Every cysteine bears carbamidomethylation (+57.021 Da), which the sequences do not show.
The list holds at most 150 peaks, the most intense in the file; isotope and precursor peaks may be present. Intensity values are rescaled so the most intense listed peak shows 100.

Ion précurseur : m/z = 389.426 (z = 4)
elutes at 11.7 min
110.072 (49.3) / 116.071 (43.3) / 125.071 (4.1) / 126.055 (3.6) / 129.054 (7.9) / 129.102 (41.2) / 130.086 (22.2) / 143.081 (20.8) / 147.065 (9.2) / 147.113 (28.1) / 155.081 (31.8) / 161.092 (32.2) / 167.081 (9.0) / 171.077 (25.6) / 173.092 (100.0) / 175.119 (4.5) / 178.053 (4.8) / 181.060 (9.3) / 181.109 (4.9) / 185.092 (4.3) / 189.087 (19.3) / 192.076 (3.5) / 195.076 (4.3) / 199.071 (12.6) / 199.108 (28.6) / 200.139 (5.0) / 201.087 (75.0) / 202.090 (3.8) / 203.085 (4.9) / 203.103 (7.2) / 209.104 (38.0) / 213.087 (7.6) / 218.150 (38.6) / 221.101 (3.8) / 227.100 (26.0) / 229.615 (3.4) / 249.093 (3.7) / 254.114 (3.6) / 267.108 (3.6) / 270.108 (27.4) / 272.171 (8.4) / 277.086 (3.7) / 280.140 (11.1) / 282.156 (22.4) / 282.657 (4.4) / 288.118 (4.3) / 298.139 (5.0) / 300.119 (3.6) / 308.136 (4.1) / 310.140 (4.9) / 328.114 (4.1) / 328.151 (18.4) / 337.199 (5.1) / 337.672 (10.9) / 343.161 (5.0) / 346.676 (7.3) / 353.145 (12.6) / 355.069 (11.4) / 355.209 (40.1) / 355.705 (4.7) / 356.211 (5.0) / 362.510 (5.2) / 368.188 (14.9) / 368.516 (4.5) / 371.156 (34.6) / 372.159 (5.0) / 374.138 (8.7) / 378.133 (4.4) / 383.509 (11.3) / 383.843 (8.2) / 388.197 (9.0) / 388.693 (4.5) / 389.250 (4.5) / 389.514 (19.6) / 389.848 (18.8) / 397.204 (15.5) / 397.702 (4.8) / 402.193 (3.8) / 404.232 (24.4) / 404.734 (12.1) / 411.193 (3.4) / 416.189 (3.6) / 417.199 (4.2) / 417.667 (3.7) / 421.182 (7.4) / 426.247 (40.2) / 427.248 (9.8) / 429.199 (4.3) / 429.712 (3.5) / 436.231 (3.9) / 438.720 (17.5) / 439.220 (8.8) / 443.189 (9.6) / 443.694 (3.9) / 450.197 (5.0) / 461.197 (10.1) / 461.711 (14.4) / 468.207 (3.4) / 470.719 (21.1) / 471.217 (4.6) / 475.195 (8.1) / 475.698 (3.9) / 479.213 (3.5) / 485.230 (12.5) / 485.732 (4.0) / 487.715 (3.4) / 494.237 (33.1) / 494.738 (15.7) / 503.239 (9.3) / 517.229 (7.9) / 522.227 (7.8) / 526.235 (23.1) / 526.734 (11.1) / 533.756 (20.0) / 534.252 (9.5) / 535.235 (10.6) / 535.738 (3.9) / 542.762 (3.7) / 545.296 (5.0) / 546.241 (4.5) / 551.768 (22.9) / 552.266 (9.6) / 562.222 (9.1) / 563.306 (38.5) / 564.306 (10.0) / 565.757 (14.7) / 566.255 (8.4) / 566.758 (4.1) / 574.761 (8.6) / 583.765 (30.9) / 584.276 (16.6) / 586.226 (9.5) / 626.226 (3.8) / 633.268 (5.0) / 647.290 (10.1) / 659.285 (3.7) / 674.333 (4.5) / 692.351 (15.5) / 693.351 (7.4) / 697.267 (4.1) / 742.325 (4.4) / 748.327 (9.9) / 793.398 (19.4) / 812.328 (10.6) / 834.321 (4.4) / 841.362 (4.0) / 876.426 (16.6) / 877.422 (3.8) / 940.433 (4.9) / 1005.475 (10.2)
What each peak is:
147.11: y1
218.15: y2
355.21: y3
426.25: y4
563.31: y5
282.16: y5^2
692.35: y6
346.68: y6^2
793.40: y7
397.20: y7^2
940.43: y8
470.72: y8^2
535.24: y9^2
583.77: y10^2
742.33: y13^2
201.09: b2
288.12: b3
129.10: y1-H2O
130.09: y1-NH3
200.14: y2-H2O
337.20: y3-H2O
674.33: y6-H2O
337.67: y6-H2O^2
438.72: y8-CH4SO^2
461.71: y8-H2O^2
1005.48: y9-CH4SO
503.24: y9-CH4SO^2
526.24: y9-H2O^2
551.77: y10-CH4SO^2
574.76: y10-H2O^2
270.11: b3-H2O
371.16: b4-H2O
468.21: b5-H2O
173.09: a2
161.09: internal ST-CO
171.08: internal ST-H2O
181.11: internal HA-CO
189.09: internal ST
199.11: internal TP
209.10: internal HA
267.11: internal EH
277.09: internal EM(+15.99)
280.14: internal AHA
310.14: internal TPE-H2O
328.15: internal TPE
374.14: internal PEM(+15.99)
378.13: internal EM(+15.99)T
417.20: internal HAHA
110.07: imm(H)
202.09: b2 13C
282.66: y5^2 13C
356.21: y3 13C
372.16: b4-H2O 13C
397.70: y7^2 13C
427.25: y4 13C
439.22: y8-CH4SO^2 13C
471.22: y8^2 13C
526.73: y9-H2O^2 13C
535.74: y9^2 13C
552.27: y10-CH4SO^2 13C
564.31: y5 13C
693.35: y6 13C
Interpretation: AESTPEM(+15.99)TEHAHAK
ID confidence: high, 99%
Alternative assignments: -
PTMs: oxidation on M7
Formula: C63H99N19O25S
Calculated monoisotopic mass: 1553.6780 Da
Matched intensity: 59%
Bonds covered: 13 of 13
Order taken from the database: none

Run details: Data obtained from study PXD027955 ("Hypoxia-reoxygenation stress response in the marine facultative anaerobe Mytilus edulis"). Source species: Mytilus edulis. Conditions of this sample: material: digestive gland mitochondria; extract: phosphoprotein enrichment; treatment: normoxic control. Protease used: trypsin. Tandem mass spectra were obtained on Q Exactive.